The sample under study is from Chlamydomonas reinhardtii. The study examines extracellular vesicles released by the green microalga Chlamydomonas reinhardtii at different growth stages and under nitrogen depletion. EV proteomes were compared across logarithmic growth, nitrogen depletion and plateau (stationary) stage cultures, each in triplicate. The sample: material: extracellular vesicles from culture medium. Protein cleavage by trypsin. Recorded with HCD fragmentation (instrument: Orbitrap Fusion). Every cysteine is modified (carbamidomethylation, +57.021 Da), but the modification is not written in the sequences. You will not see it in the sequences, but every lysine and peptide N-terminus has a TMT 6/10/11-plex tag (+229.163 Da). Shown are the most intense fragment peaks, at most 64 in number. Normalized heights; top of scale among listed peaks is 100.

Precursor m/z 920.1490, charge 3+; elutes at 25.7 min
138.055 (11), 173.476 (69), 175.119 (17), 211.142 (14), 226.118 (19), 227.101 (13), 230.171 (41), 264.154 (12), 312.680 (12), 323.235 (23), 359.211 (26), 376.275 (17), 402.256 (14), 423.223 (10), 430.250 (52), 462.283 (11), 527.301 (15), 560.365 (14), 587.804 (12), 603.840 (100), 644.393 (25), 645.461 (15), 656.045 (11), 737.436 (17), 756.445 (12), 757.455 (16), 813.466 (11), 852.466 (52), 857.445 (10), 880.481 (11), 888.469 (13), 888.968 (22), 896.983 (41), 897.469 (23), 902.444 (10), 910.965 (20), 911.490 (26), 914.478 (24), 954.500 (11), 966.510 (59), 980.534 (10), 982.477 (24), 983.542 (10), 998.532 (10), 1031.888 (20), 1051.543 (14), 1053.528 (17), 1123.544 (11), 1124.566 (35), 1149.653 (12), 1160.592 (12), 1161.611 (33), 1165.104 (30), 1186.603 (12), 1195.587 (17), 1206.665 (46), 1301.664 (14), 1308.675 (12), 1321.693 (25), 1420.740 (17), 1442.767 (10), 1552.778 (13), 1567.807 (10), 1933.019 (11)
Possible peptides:
1. EAPPIDNPQFVDGPEYDKLR [0.90]
Chemical formula: C119[13C]8H194N28[15N]2O38 | Matched intensity: 55% | Bond coverage: 14 of 19 | Protein: Uncharacterized protein (CHLRE_09g395769v5, A0A2K3DEL0) | Precursor neutral mass: 2757.425 Da | Order not shown by the fragments: P4-I5, P8-Q9, P14-E15, Y16-D17, K18-L19
Explained peaks: 175.12 = y1+, 645.46 = y3+, 323.24 = y3++, 462.28 = y5++, 1149.65 = y7+, 1206.67 = y8+, 603.84 = y8++, 1321.69 = y9+, 1420.74 = y10+, 1567.81 = y11+, 896.98 = y13++, 1165.10 = y18++, 359.21 = b1+, 430.25 = b2+, 527.30 = b3+, 737.44 = b5+, 852.47 = b6+, 966.51 = b7+, 1552.78 = b12+, 888.47 = y13-NH3++, 402.26 = a2+, 914.48 = precursor-NH3+++, 211.14 = PI internal, 226.12 = PQ internal, 227.10 = PE internal, 423.22 = PPID internal, 230.17 = tag ion, 888.97 = y13-NH3++ isotope